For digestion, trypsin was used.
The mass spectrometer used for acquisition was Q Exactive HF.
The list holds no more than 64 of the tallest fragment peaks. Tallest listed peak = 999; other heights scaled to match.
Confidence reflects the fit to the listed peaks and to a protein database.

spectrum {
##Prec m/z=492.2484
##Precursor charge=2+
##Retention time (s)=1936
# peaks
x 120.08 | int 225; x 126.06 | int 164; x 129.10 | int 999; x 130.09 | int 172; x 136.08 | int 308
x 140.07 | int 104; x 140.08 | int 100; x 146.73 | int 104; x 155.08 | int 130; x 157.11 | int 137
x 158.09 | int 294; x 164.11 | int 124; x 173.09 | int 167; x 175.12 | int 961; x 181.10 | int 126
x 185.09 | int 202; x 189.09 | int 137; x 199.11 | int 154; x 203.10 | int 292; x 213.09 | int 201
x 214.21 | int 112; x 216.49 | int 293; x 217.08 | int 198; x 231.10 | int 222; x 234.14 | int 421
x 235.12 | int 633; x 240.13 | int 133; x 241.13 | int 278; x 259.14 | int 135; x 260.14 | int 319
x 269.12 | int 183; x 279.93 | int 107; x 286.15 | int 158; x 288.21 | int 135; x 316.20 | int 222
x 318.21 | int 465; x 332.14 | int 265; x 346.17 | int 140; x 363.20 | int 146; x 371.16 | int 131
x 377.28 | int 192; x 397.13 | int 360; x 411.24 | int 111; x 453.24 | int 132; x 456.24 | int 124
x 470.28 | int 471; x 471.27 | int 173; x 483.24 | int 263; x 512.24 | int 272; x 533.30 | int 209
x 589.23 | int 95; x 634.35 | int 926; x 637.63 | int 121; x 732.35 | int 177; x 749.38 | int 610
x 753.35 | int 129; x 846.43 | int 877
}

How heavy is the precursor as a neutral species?
Result 982.482 Da; calc: (m/z − 1.00728) × 2.

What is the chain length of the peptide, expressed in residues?
Number of residues: 9.

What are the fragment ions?
175.12 y1 +R, 363.20 y3 +ST, 533.30 y5 +GI, 634.35 y6 +T, 749.38 y7 +D, 846.43 y8 +P, 235.12 b2 +HP, 157.11 y1-H2O, 158.09 y1-NH3, 259.14 y2-NH3, 346.17 y3-NH3, 732.35 y7-NH3, 332.14 b3-H2O, 483.24 p-H2O++, 371.16 internal PDTG

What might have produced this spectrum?
  HPDTGISTR, probability 99%

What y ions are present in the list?
y1, y3, y5, y6, y7 and y8.

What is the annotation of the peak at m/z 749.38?
m/z 749.38 is labelled y7, which refers to the last 7 residues (DTGISTR), charge 1+.